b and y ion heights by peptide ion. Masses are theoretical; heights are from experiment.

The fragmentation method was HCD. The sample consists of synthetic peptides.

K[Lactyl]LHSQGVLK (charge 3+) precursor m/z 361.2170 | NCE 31
147.113   1.00 [y1]; 180.136   0.01 [y3^2]; 208.647   0.01 [y4^2]; 226.137   0.14 [b3^2]; 260.197   0.28 [y2]
269.653   0.04 [b4^2]; 333.682   0.04 [b5^2]; 359.265   0.03 [y3]; 384.722   0.26 [y7^2]; 411.727   0.02 [b7^2]
416.287   0.30 [y4]; 441.264   0.17 [y8^2]; 451.266   0.29 [b3]; 468.269   0.01 [b8^2]; 538.298   0.03 [b4]
544.345   0.05 [y5]; 631.377   0.12 [y6]; 666.357   0.01 [b5]; 723.378   0.22 [b6]; 768.436   0.02 [y7]
822.447   0.13 [b7]; 881.520   0.01 [y8]

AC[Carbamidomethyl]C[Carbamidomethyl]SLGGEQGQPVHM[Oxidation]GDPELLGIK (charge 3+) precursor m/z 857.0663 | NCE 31
147.113   0.28 [y1]; 232.075   0.01 [b2]; 260.197   0.09 [y2]; 272.197   0.01 [y5^2]; 317.218   0.41 [y3]
430.302   0.24 [y4]; 543.386   0.11 [y5]; 544.786   0.01 [y10^2]; 613.316   0.22 [y11^2]; 672.429   0.01 [y6]
706.265   0.03 [b7]; 711.376   0.40 [y13^2]; 741.317   0.01 [b14^2]; 769.482   1.00 [y7]; 803.917   0.18 [y15^2]
867.946   0.11 [y16^2]; 884.509   0.04 [y8]; 932.467   0.05 [y17^2]; 941.530   0.09 [y9]; 960.978   0.36 [y18^2]
989.489   0.68 [y19^2]; 1046.031   0.15 [y20^2]; 1088.566   0.13 [y10]; 1089.547   0.34 [y21^2]; 1225.625   0.16 [y11]
1249.577   0.07 [y23^2]; 1324.693   0.01 [y12]; 1344.567   0.01 [b13]; 1421.746   0.24 [y13]; 1481.626   0.01 [b14]

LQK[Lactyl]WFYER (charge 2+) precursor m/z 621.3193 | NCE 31
175.119   1.00 [y1]; 242.150   0.39 [b2]; 304.162   0.14 [y2]; 388.211   0.06 [b5^2]; 442.266   0.17 [b3]
467.225   0.11 [y3]; 564.777   0.04 [y7^2]; 614.293   0.49 [y4]; 628.345   0.04 [b4]; 800.373   0.66 [y5]
1000.489   0.86 [y6]; 1128.547   0.11 [y7]

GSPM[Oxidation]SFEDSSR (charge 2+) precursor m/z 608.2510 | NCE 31
145.061   0.06 [b2]; 175.119   0.25 [y1]; 242.114   0.03 [b3]; 262.151   0.04 [y2]; 349.183   0.18 [y3]
389.149   0.02 [b4]; 464.210   0.09 [y4]; 476.181   0.01 [b5]; 487.698   0.01 [y8^2]; 536.224   1.00 [y9^2]
579.740   0.05 [y10^2]; 593.253   0.14 [y5]; 740.321   0.13 [y6]; 827.353   0.51 [y7]; 974.388   0.17 [y8]
1071.441   0.03 [y9]

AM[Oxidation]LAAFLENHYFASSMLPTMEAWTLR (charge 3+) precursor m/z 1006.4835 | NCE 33
175.119   0.07 [y1]; 219.080   0.01 [b2]; 288.203   0.01 [y2]; 332.164   0.01 [b3]; 403.201   0.01 [b4]
474.238   0.01 [b5]; 621.307   0.01 [b6]; 718.357   0.01 [y12^2]; 734.391   0.01 [b7]; 977.476   0.01 [b9]
1007.498   1.00 [y8]; 1365.624   0.01 [b24^2]

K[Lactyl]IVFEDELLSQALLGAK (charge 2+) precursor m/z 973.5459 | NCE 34
147.113   0.58 [y1]; 218.150   0.26 [y2]; 275.171   0.60 [y3]; 314.207   0.22 [b2]; 413.276   0.12 [b3]
560.344   0.26 [b4]; 580.316   0.13 [b9^2]; 689.387   0.19 [b5]; 1374.715   1.00 [b11]

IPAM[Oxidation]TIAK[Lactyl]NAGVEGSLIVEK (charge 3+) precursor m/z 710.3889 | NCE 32
147.113   0.32 [y1]; 211.144   0.05 [b2]; 276.155   0.26 [y2]; 282.181   0.03 [b3]; 375.224   0.39 [y3]
429.217   0.13 [b4]; 457.754   0.20 [b8^2]; 488.308   0.20 [y4]; 514.776   0.21 [b9^2]; 530.264   0.17 [b5]
550.294   0.66 [b10^2]; 551.311   0.01 [y11^2]; 578.805   0.07 [b11^2]; 601.392   0.07 [y5]; 628.339   0.07 [b12^2]
643.348   0.37 [b6]; 688.424   0.08 [y6]; 714.385   0.51 [b7]; 721.371   0.01 [b14^2]; 745.445   0.60 [y7]
821.429   0.01 [b16^2]; 874.488   1.00 [y8]; 914.502   0.23 [b8]; 973.556   0.21 [y9]; 1028.544   0.20 [b9]
1030.578   0.66 [y10]; 1099.582   0.03 [b10]; 1101.615   0.06 [y11]; 1156.603   0.07 [b11]; 1215.658   0.03 [y12]
1415.774   0.01 [y13]

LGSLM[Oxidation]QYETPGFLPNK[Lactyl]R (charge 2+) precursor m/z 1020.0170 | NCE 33
171.113   0.12 [b2]; 175.119   0.64 [y1]; 258.145   0.21 [b3]; 586.331   0.61 [y4]; 699.415   0.15 [y5]
846.483   0.11 [y6]; 1000.557   1.00 [y8]; 1101.605   0.25 [y9]; 1230.648   0.29 [y10]; 1393.711   0.33 [y11]

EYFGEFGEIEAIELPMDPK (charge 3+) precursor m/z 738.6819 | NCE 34
147.113   0.11 [y1]; 244.166   1.00 [y2]; 293.113   0.09 [b2]; 294.147   0.01 [y5^2]; 359.193   0.07 [y3]
440.182   0.02 [b3]; 490.233   0.04 [y4]; 497.203   0.03 [b4]; 587.286   0.73 [y5]; 626.246   0.08 [b5]
700.370   0.24 [y6]; 773.314   0.05 [b6]; 829.412   0.27 [y7]; 830.336   0.05 [b7]; 942.496   0.10 [y8]
959.378   0.15 [b8]; 1013.534   0.09 [y9]; 1072.462   0.06 [b9]; 1142.576   0.05 [y10]; 1201.505   0.03 [b10]
1272.542   0.04 [b11]

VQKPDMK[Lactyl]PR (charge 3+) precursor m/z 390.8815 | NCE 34
136.589   0.02 [y2^2]; 175.119   0.17 [y1]; 228.134   0.04 [b2]; 272.172   0.26 [y2]; 408.208   0.14 [y6^2]
472.255   0.02 [y7^2]; 472.288   0.10 [y3]; 603.328   0.49 [y4]; 718.355   0.21 [y5]; 815.408   1.00 [y6]

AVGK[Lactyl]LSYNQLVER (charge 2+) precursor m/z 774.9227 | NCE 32
171.113   0.41 [b2]; 175.119   0.59 [y1]; 228.134   0.06 [b3]; 304.162   0.25 [y2]; 403.230   0.15 [y3]
428.250   0.28 [b4]; 453.240   0.03 [b8^2]; 461.243   0.05 [y7^2]; 516.314   0.13 [y4]; 517.269   0.02 [b9^2]
541.334   0.02 [b5]; 628.366   0.01 [b6]; 644.373   0.13 [y5]; 661.359   0.07 [y10^2]; 689.870   0.01 [y11^2]
758.416   0.38 [y6]; 905.473   0.02 [b8]; 921.479   0.27 [y7]; 1008.511   1.00 [y8]; 1033.531   0.01 [b9]
1121.595   0.89 [y9]; 1245.684   0.01 [b11]; 1321.711   0.08 [y10]; 1378.733   0.19 [y11]

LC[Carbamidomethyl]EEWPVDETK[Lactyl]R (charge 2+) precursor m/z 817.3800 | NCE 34
175.119   0.86 [y1]; 476.283   0.12 [y3]; 605.325   0.15 [y4]; 720.352   0.11 [y5]; 916.473   1.00 [y7]
1102.553   0.26 [y8]; 1231.595   0.15 [y9]; 1360.638   0.16 [y10]